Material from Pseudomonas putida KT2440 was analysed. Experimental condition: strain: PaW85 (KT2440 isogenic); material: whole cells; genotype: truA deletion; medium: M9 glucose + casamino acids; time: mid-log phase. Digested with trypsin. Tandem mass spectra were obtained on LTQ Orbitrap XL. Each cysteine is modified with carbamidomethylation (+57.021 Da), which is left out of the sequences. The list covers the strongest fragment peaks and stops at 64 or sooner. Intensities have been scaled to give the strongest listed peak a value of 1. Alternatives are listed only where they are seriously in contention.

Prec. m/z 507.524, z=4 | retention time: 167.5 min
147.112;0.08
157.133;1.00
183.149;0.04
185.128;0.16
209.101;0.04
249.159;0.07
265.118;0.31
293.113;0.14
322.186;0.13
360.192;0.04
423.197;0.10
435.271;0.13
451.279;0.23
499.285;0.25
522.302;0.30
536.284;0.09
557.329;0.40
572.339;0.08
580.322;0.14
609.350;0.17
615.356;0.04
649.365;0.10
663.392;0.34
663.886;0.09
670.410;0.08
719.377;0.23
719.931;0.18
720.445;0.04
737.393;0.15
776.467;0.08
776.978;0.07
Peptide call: HADVILKPLDGMGGTSIFR
Reliability: 99%
Modifications: none
Elemental formula: C90H147N25O26S
Taxon: Pseudomonas putida
Measured neutral mass: 2026.067 Da
Identified fragments:
* 209.101 = b2
* 322.186 = y2
* 360.192 = y7-H2O(2+)
* 423.197 = b4
* 435.271 = y3
* 522.302 = y4
* 536.284 = b5
* 580.322 = b11(2+)
* 649.365 = b6
* 719.377 = y7-H2O
* 737.393 = y7